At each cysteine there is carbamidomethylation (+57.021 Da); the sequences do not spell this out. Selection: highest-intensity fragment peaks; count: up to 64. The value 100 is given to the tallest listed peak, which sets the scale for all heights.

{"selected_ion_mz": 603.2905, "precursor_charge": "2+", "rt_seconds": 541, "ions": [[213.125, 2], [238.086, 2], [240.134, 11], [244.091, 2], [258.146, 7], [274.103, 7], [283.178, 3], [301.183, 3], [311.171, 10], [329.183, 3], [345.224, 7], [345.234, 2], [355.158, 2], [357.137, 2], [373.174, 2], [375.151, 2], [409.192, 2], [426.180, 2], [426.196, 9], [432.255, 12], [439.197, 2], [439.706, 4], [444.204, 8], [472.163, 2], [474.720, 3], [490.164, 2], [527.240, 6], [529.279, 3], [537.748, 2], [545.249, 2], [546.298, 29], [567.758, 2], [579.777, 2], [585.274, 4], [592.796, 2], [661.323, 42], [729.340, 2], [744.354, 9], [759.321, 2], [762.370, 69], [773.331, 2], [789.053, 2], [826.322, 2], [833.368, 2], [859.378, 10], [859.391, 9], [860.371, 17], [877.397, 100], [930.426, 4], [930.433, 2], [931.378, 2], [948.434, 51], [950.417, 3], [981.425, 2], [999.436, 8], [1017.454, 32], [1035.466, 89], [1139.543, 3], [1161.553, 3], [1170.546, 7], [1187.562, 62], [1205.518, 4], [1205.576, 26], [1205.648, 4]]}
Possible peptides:
  GLSADTDNSAVR (confidence 0.99)
Modifications: none
Elemental formula: C47H80N16O21
Calculated mass: 1204.5684 Da
Precursor error: -1.6 ppm
Bonds covered: 8 of 11
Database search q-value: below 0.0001
Source protein: Alpha-2-macroglobulin domain protein (Amuc_1565, B2ULJ9)
Position in protein: 1435-1446
Organism: Akkermansia muciniphila
Identified fragments:
- 240.134: b3-H2O
- 258.146: b3
- 274.103: internal-SAD
- 311.171: b4-H2O
- 329.183: b4
- 345.224: y3
- 373.174: y7-NH3++
- 375.151: internal-SADT
- 426.196: b5-H2O
- 432.255: y4
- 444.204: b5
- 474.720: y9++
- 527.240: b6-H2O
- 545.249: b6
- 546.298: y5
- 661.323: y6
- 744.354: y7-H2O
- 762.370: y7
- 859.391: y8-H2O
- 860.371: y8-NH3
- 877.397: y8
- 930.426: y9-H2O
- 948.434: y9
- 1017.454: y10-H2O
- 1035.466: y10
- 1205.576: prec

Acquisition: The sample material stems from Akkermansia muciniphila ATCC BAA-835. Experimental condition: strain: ATCC BAA-835; treatment: monoculture; medium: BHI base medium; material: cell pellet; time: 24 h. Protease: trypsin. The instrument in this experiment was timsTOF Pro.